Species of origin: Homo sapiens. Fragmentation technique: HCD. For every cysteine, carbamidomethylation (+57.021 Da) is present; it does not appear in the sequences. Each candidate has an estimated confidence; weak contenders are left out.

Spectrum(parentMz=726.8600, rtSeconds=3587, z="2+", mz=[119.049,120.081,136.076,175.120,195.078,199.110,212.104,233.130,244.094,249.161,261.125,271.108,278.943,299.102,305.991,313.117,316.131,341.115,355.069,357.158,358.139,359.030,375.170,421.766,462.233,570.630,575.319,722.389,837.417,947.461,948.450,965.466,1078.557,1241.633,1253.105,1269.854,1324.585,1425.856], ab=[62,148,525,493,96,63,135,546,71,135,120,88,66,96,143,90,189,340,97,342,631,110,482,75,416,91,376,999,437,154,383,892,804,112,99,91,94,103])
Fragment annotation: 965.466 is y9, 1078.557 is y10, 358.139 is b3-NH3, 233.130 is internal PY-CO, 136.076 is imm Y, 375.170 is b3, 357.158 is b3-H2O, 947.461 is y9-H2O, 120.081 is imm F, 212.104 is b2, 261.125 is internal PY, 195.078 is b2-NH3, 244.094 is internal QD
Candidate peptides:
#1 NPYLQDFLSAEGV, probability 90%
Elemental formula: C66H97N15O22; Calculated mass: 1451.6933 Da; Mass error: +8.4 ppm; Cleavages seen: 3 of 12; Protein: Protein misato homolog 1 (MSTO1, Q9BUK6); Position in protein: 112-124; Measured neutral mass: 1451.705 Da